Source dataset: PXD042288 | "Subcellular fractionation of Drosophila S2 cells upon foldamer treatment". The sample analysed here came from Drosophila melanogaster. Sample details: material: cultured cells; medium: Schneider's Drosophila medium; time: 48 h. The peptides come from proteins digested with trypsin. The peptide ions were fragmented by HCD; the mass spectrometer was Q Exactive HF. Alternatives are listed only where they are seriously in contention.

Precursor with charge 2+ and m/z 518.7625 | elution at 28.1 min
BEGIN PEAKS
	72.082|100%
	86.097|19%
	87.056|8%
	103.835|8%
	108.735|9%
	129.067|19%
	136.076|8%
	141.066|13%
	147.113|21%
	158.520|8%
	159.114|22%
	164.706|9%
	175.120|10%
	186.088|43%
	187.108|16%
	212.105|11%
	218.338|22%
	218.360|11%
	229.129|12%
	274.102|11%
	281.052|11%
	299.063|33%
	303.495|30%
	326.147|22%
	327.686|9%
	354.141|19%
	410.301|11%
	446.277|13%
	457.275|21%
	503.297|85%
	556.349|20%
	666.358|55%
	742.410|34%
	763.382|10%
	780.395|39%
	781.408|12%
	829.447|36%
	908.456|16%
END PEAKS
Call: AGGANYGTGIR
Assignment confidence: confident, 99%
Runners-up: nothing close
Modifications: none; Elemental formula: C43H69N15O15; Precursor error: +0.7 ppm; Bonds covered: 7 of 10; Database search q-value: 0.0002
Peak annotations:
86.097 immonium L/I
87.056 immonium N
129.067 b2
136.076 immonium Y
175.120 y1
186.088 b3
354.141 b5-17
446.277 y4
503.297 y5
666.358 y6
763.382 y7-17
780.395 y7
908.456 y9